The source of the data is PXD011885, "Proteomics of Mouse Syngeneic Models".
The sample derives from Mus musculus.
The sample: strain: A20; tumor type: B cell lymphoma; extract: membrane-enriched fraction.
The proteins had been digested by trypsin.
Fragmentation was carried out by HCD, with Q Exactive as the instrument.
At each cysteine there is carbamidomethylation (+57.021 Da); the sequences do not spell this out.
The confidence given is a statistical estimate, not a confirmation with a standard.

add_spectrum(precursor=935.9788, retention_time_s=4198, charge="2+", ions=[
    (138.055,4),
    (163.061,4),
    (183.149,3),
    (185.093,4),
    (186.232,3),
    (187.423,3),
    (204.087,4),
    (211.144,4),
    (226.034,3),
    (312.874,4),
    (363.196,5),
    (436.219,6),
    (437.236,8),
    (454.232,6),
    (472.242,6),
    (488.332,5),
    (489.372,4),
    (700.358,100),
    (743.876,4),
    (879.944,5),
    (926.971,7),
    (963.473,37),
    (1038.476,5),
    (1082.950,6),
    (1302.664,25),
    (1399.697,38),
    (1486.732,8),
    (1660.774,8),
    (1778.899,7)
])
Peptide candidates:
1. LPSSSPPLEPTDTSVTSR: high, 90%
Modified residues: none
Error: +5.9 ppm
Share of listed intensity explained: 81%
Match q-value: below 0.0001
Protein: Proliferation marker protein Ki-67 (Mki67, E9PVX6)
Residues: 2421-2438
Organism: Mus musculus
Observed mass: 1869.943 Da
Order not fixed by the main ion series: L1-P2, P7-E9, P10-V15, T16-R18
Fragment assignments:
- y3, 363.20
- y9, 963.47
- y12, 1302.66
- y13, 1399.70
- y13++, 700.36
- y14, 1486.73
- y14++, 743.88
- y16, 1660.77
- b2, 211.14
- b5, 472.24
- b5-H2O, 454.23
- a2, 183.15
- precursor-H2O++, 926.97
- internal PS, 185.09
- internal PPLE, 437.24